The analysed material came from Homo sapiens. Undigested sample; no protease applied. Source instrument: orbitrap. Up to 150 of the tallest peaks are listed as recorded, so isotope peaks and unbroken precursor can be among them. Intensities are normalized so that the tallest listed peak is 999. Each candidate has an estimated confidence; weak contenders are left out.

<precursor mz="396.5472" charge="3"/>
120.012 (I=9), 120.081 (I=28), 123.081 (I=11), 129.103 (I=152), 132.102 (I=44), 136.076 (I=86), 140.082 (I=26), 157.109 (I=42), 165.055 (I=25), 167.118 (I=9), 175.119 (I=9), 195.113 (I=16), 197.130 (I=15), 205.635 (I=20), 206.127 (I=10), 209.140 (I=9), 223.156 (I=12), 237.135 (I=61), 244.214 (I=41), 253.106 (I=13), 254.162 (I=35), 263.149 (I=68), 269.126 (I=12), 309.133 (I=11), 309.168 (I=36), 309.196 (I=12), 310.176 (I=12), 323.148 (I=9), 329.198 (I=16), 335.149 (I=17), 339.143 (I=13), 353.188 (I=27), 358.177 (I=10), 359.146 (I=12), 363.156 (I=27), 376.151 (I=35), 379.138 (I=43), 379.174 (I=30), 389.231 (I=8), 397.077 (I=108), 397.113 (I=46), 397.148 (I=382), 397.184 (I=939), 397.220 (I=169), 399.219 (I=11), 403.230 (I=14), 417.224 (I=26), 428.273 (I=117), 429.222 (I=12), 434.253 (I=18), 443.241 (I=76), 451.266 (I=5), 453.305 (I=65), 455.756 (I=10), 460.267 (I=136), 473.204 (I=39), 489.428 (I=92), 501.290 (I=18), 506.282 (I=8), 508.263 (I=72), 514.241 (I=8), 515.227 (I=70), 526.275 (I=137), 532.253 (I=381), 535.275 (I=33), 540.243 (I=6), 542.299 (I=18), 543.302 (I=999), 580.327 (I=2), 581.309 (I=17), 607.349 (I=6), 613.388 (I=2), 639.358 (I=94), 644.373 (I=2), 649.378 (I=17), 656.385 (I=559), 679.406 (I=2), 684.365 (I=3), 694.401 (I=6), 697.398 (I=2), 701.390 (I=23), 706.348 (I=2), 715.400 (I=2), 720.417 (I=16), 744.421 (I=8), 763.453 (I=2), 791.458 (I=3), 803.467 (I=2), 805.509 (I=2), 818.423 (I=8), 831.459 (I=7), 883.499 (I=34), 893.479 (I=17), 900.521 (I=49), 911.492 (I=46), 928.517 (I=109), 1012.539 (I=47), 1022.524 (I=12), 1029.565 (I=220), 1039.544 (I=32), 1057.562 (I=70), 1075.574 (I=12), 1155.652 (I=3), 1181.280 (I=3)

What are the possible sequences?
RPYDPRRDL, probability 98%

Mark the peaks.
132.102,y_1
136.076,Y immonium
237.135,b_2-NH3
254.162,b_2
376.151,int(PYD)
389.231,a_3
399.219,b_3-H2O
403.230,y_3
417.224,b_3
473.204,int(PYDP)
514.241,b_4-H2O
515.227,b_4-NH3
532.253,b_4
639.358,y_5-NH3
656.385,y_5

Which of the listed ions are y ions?
y1, y3 and y5.

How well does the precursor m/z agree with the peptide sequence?
The mass error is -0.8 ppm, as the calculated m/z is 396.5475.